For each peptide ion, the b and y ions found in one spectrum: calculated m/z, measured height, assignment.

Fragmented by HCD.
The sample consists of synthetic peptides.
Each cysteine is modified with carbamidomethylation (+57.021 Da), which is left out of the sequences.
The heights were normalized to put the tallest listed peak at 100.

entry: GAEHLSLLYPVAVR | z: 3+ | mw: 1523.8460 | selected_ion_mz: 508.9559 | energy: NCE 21
idx | MZ | Intensity [%] | annotation
1 | 271.176 | 82 | y5 2+
2 | 345.224 | 7 | y3
3 | 352.708 | 20 | y6 2+
4 | 354.687 | 1 | b7 2+
5 | 411.229 | 8 | b8 2+
6 | 444.293 | 8 | y4
7 | 492.761 | 10 | b9 2+
8 | 541.346 | 100 | y5
9 | 595.283 | 1 | b6
10 | 704.409 | 12 | y6
11 | 708.367 | 13 | b7
12 | 821.452 | 54 | b8
13 | 984.515 | 24 | b9

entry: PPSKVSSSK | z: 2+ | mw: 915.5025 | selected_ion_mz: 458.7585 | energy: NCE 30
idx | MZ | Intensity [%] | annotation
1 | 147.113 | 26 | y1
2 | 195.113 | 3 | b2
3 | 234.145 | 7 | y2
4 | 282.145 | 3 | b3
5 | 361.706 | 2 | y7 2+
6 | 408.209 | 10 | y4
7 | 410.240 | 100 | b4
8 | 507.277 | 15 | y5
9 | 509.308 | 3 | b5
10 | 635.372 | 4 | y6
11 | 722.404 | 24 | y7
12 | 770.404 | 8 | b8
13 | 819.457 | 87 | y8

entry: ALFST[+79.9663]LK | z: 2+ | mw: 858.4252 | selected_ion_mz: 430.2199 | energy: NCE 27
idx | MZ | Intensity [%] | annotation
1 | 147.113 | 3 | y1
2 | 185.128 | 31 | b2
3 | 260.197 | 10 | y2
4 | 332.197 | 1 | b3
5 | 338.159 | 10 | y5 2+
6 | 394.701 | 4 | y6 2+
7 | 441.211 | 2 | y3
8 | 528.243 | 16 | y4
9 | 675.311 | 100 | y5
10 | 788.395 | 5 | y6

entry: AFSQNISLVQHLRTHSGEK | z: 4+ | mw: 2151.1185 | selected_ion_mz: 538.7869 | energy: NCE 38
idx | MZ | Intensity [%] | annotation
1 | 147.113 | 34 | y1
2 | 219.113 | 29 | b2
3 | 333.177 | 15 | y3
4 | 398.211 | 8 | y10 3+
5 | 420.209 | 21 | y4
6 | 464.254 | 4 | y8 2+
7 | 497.939 | 5 | y13 3+
8 | 532.783 | 20 | y9 2+
9 | 557.268 | 5 | y5
10 | 596.813 | 25 | y10 2+
11 | 645.345 | 5 | y17 3+
12 | 646.347 | 43 | y11 2+
13 | 658.315 | 11 | y6
14 | 702.889 | 35 | y12 2+
15 | 746.405 | 100 | y13 2+
16 | 802.947 | 30 | y14 2+
17 | 814.417 | 13 | y7
18 | 859.968 | 30 | y15 2+
19 | 927.501 | 18 | y8
20 | 1064.560 | 19 | y9
21 | 1192.618 | 12 | y10
22 | 1291.687 | 9 | y11

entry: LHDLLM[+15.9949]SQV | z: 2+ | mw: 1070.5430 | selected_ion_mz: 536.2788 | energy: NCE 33
idx | MZ | Intensity [%] | annotation
1 | 118.086 | 18 | y1
2 | 246.145 | 6 | y2
3 | 251.150 | 29 | b2
4 | 296.676 | 4 | b5 2+
5 | 333.177 | 5 | y3
6 | 366.177 | 41 | b3
7 | 370.194 | 27 | b6 2+
8 | 413.710 | 9 | b7 2+
9 | 479.261 | 50 | b4
10 | 592.345 | 100 | b5
11 | 739.381 | 40 | b6
12 | 826.413 | 10 | b7
13 | 954.471 | 5 | b8

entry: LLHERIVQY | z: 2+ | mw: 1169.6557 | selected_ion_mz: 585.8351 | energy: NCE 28
idx | MZ | Intensity [%] | annotation
1 | 182.081 | 9 | y1
2 | 227.175 | 5 | b2
3 | 310.140 | 10 | y2
4 | 325.193 | 4 | b5 2+
5 | 364.234 | 11 | b3
6 | 381.735 | 8 | b6 2+
7 | 409.208 | 2 | y3
8 | 431.269 | 11 | b7 2+
9 | 472.751 | 100 | y7 2+
10 | 493.277 | 2 | b4
11 | 495.298 | 42 | b8 2+
12 | 529.293 | 13 | y8 2+
13 | 649.378 | 5 | b5
14 | 678.393 | 7 | y5
15 | 762.462 | 7 | b6
16 | 807.436 | 20 | y6
17 | 861.531 | 25 | b7
18 | 944.495 | 28 | y7
19 | 989.589 | 6 | b8
20 | 1057.579 | 2 | y8

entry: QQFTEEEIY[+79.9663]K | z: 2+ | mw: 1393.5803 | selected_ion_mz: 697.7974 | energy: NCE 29
idx | MZ | Intensity [%] | annotation
1 | 147.113 | 21 | y1
2 | 257.124 | 26 | b2
3 | 390.142 | 100 | y2
4 | 503.227 | 37 | y3
5 | 569.739 | 8 | y8 2+
6 | 632.269 | 28 | y4
7 | 761.312 | 49 | y5
8 | 890.354 | 53 | y6
9 | 991.402 | 99 | y7
10 | 1138.470 | 82 | y8

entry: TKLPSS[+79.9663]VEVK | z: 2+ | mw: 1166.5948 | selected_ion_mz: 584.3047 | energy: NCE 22
idx | MZ | Intensity [%] | annotation
1 | 147.113 | 9 | y1
2 | 230.150 | 70 | b2
3 | 246.181 | 15 | y2
4 | 343.234 | 60 | b3
5 | 375.224 | 4 | y3
6 | 413.191 | 2 | y7 2+
7 | 440.287 | 1 | b4
8 | 469.733 | 3 | y8 2+
9 | 474.292 | 3 | y4
10 | 527.319 | 2 | b5
11 | 533.781 | 6 | y9 2+
12 | 641.291 | 2 | y5
13 | 825.375 | 100 | y7
14 | 922.428 | 10 | b8
15 | 938.459 | 59 | y8
16 | 1021.497 | 6 | b9

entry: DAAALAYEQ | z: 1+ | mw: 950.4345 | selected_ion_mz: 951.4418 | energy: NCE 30
idx | MZ | Intensity [%] | annotation
1 | 147.076 | 28 | y1
2 | 187.071 | 9 | b2
3 | 258.108 | 92 | b3
4 | 276.119 | 15 | y2
5 | 329.146 | 100 | b4
6 | 439.182 | 13 | y3
7 | 442.230 | 54 | b5
8 | 510.219 | 6 | y4
9 | 513.267 | 42 | b6
10 | 623.304 | 3 | y5
11 | 676.330 | 5 | b7

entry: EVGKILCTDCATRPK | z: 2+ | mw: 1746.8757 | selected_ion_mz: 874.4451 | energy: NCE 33
idx | MZ | Intensity [%] | annotation
1 | 229.118 | 5 | b2
2 | 244.166 | 11 | y2
3 | 400.267 | 6 | y3
4 | 414.235 | 15 | b4
5 | 501.314 | 7 | y4
6 | 527.319 | 37 | b5
7 | 554.747 | 2 | y9 2+
8 | 572.352 | 6 | y5
9 | 611.289 | 4 | y10 2+
10 | 640.403 | 13 | b6
11 | 667.831 | 6 | y11 2+
12 | 731.879 | 12 | y12 2+
13 | 732.382 | 38 | y6
14 | 752.866 | 10 | b13 2+
15 | 760.390 | 40 | y13 2+
16 | 800.433 | 5 | b7
17 | 801.392 | 6 | b14 2+
18 | 809.924 | 11 | y14 2+
19 | 847.409 | 15 | y7
20 | 948.457 | 29 | y8
21 | 1016.508 | 5 | b9
22 | 1108.487 | 65 | y9
23 | 1221.571 | 100 | y10
24 | 1334.656 | 54 | y11
25 | 1504.725 | 2 | b13
26 | 1519.772 | 7 | y13